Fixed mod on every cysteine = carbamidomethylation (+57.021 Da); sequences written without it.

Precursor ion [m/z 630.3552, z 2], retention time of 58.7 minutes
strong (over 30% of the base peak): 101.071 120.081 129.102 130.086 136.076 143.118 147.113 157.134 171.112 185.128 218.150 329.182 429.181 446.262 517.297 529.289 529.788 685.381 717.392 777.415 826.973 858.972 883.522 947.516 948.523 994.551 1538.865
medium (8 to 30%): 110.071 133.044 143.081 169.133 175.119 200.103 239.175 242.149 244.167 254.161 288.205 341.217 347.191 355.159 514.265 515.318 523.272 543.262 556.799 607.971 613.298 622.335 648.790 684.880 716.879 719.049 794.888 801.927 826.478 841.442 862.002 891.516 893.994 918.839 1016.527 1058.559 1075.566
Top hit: LAQGLM[Oxidation]LAVEAK 99%
Modifications: oxidation on M6; Elemental formula: C55H98N14O17S; Intensity explained: 43%; Bonds covered: 8 of 11; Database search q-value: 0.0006; Protein: GH26960p (Porin2, Q9VKP2); Species: Drosophila melanogaster; Precursor neutral mass: 1258.696 Da; Stretches of unproven order: L1-A2, G4-L5, M6-L7
Identified fragments:
- 157.134: a2
- 101.071: imm(Q)
- 129.102: y1-18
- 883.522: y9-64
- 218.150: y2
- 185.128: b2
- 777.415: y7
- 947.516: y9
- 147.113: y1
- 529.289: y10-18(2+)
- 517.297: y5
- 329.182: y3-18
- 130.086: y1-17
- 446.262: y4
- 347.191: y3
- 1058.559: y10-17
- 613.298: b6-17

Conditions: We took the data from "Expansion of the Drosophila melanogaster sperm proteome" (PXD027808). The sample comes from Drosophila melanogaster. Sample conditions: strain: w1118; material: sperm from seminal vesicles; time: 7 days old; medium: cornmeal medium. Digested with trypsin. The data come from Q Exactive.